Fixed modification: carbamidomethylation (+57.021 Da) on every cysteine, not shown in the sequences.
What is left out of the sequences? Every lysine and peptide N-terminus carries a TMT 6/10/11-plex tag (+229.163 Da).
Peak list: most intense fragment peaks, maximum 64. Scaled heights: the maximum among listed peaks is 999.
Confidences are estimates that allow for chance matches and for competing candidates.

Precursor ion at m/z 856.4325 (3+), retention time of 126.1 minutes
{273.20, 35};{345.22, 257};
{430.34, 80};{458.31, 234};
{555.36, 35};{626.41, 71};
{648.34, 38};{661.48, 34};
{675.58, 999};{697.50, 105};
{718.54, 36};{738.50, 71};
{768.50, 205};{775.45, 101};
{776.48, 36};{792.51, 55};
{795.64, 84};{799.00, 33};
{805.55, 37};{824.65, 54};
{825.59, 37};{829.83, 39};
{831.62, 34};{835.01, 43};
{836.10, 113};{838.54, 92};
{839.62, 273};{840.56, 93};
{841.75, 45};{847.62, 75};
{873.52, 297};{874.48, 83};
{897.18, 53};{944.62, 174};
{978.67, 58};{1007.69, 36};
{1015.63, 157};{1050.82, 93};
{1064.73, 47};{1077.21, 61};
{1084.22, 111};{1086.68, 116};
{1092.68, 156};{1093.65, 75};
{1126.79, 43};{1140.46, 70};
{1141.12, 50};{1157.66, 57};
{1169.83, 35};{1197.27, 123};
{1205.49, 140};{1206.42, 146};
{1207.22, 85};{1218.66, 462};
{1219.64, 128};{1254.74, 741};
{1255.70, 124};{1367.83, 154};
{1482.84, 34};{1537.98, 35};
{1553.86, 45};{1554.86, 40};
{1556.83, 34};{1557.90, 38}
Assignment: GQCAEVQTDTRPW(kyn)SGPYILR (highly likely)
Modified residues: oxidation to kynurenine on W13 | Precursor mass error: -1.7 ppm | Bonds covered: 10 of 19 | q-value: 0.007 | From protein: L-dopachrome tautomerase (Dct, P29812) | Organism: Mus musculus | Order not shown by the fragments: G1-Q2, C3-E5, Q7-D9, T10-R11, P12-W13, P16-Y17
Assignments:
{273.20, 35} <unassigned>;{345.22, 257} <unassigned>;
{430.34, 80} <unassigned>;{458.31, 234} <unassigned>;
{555.36, 35} <unassigned>;{626.41, 71} <unassigned>;
{648.34, 38} <unassigned>;{661.48, 34} <y5>;
{675.58, 999} <y11^2>;{697.50, 105} <unassigned>;
{718.54, 36} <y6>;{738.50, 71} <b11^2>;
{768.50, 205} <unassigned>;{775.45, 101} <b5>;
{776.48, 36} <b5 M+1>;{792.51, 55} <unassigned>;
{795.64, 84} <unassigned>;{799.00, 33} <unassigned>;
{805.55, 37} <y7>;{824.65, 54} <unassigned>;
{825.59, 37} <unassigned>;{829.83, 39} <unassigned>;
{831.62, 34} <unassigned>;{835.01, 43} <unassigned>;
{836.10, 113} <unassigned>;{838.54, 92} <y14-H2O^2>;
{839.62, 273} <unassigned>;{840.56, 93} <unassigned>;
{841.75, 45} <unassigned>;{847.62, 75} <y14^2>;
{873.52, 297} <unassigned>;{874.48, 83} <unassigned>;
{897.18, 53} <y15^2>;{944.62, 174} <unassigned>;
{978.67, 58} <y8-NH3>;{1007.69, 36} <unassigned>;
{1015.63, 157} <unassigned>;{1050.82, 93} <unassigned>;
{1064.73, 47} <unassigned>;{1077.21, 61} <y18^2>;
{1084.22, 111} <b17^2>;{1086.68, 116} <b8-NH3>;
{1092.68, 156} <y9>;{1093.65, 75} <y9 M+1>;
{1126.79, 43} <unassigned>;{1140.46, 70} <unassigned>;
{1141.12, 50} <unassigned>;{1157.66, 57} <unassigned>;
{1169.83, 35} <unassigned>;{1197.27, 123} <b19^2>;
{1205.49, 140} <unassigned>;{1206.42, 146} <unassigned>;
{1207.22, 85} <unassigned>;{1218.66, 462} <b9>;
{1219.64, 128} <b9 M+1>;{1254.74, 741} <unassigned>;
{1255.70, 124} <unassigned>;{1367.83, 154} <unassigned>;
{1482.84, 34} <unassigned>;{1537.98, 35} <unassigned>;
{1553.86, 45} <unassigned>;{1554.86, 40} <unassigned>;
{1556.83, 34} <unassigned>;{1557.90, 38} <unassigned>

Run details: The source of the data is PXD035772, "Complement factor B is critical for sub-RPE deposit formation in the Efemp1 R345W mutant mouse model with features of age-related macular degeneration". Organism: Mus musculus. The protease here was trypsin. How were the spectra acquired? On Orbitrap Fusion Lumos, using CID. Low-resolution MS/MS; allow 0.5 m/z on fragment masses.